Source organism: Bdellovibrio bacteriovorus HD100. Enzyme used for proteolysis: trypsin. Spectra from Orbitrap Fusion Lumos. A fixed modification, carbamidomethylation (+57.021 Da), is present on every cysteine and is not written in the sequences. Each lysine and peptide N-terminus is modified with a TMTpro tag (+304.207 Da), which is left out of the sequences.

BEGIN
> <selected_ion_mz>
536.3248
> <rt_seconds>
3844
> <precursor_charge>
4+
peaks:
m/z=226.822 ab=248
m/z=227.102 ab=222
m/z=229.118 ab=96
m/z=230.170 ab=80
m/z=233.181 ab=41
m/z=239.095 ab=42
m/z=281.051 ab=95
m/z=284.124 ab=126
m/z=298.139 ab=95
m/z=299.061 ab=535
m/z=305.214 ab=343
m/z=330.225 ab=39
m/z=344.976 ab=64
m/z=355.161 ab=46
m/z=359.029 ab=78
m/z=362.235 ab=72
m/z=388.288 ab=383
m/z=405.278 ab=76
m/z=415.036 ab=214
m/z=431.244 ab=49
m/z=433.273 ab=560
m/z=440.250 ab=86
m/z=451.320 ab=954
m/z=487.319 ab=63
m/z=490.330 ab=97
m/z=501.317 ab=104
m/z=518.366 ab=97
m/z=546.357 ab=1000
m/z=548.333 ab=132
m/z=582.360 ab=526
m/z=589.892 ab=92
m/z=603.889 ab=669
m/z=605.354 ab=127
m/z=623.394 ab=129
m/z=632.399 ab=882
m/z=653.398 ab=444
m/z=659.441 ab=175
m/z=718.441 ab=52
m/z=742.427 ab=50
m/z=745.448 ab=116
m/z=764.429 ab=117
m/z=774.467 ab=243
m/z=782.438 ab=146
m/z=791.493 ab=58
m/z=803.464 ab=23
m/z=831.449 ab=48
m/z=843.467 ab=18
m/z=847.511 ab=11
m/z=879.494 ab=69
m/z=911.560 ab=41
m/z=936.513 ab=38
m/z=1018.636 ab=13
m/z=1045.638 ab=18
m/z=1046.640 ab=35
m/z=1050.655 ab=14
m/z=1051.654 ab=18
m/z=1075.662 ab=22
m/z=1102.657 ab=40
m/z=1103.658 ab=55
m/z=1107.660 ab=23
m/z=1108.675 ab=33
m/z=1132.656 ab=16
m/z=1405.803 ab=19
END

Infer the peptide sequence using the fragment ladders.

The neutral mass calculated from the precursor m/z 536.3248 and charge 4+ is 2141.270 Da.

y fragments, read from the C-terminus, starting with one water and one proton (19.018):
y1 451.320: +432.302 = K(+304.21)
y2 582.360: +131.040 = M
y3 653.398: +71.038 = A
y4 782.438: +129.040 = E
y5 879.494: +97.056 = P
y6 936.513: +57.019 = G
Taking the last y ion from MH+ leaves 1205.76 = a stretch of undetermined residues

The b-ion series, read from the N-terminus, with a start of 1.007 (one proton):
b1 362.235: +361.228 = G with the terminal +304.21
b2 433.273: +71.038 = A
b3 546.357: +113.084 = L/I
b4 659.441: +113.084 = L/I
b5 774.467: +115.026 = D

Across the two ladders, b 774.467 to the complement of y 936.513: 432.30 = K(+304.21)

The peptide matched here is GALLDKGPEAMK; its mass is calculated as 2141.270 Da. Caveat: nothing in these steps tells L from I.

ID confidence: 0.99
Annotated peaks:
227.102,internal PE
229.118,internal LD
284.124,internal GPE
298.139,internal PEA
305.214,cleaved tag
355.161,internal GPEA
362.235,b(1)
405.278,a(2)
431.244,y(5)-H2O^2
433.273,b(2)
440.250,y(5)^2
451.320,y(1)
490.330,internal KG
518.366,a(3)
546.357,b(3)
548.333,internal DK
582.360,y(2)
603.889,b(6)^2
605.354,internal DKG
623.394,b(7)-H2O^2
632.399,b(7)^2
653.398,y(3)
659.441,b(4)
718.441,internal LDKG
742.427,y(8)^2
745.448,b(9)^2
764.429,y(4)-H2O
774.467,b(5)
782.438,y(4)
879.494,y(5)
936.513,y(6)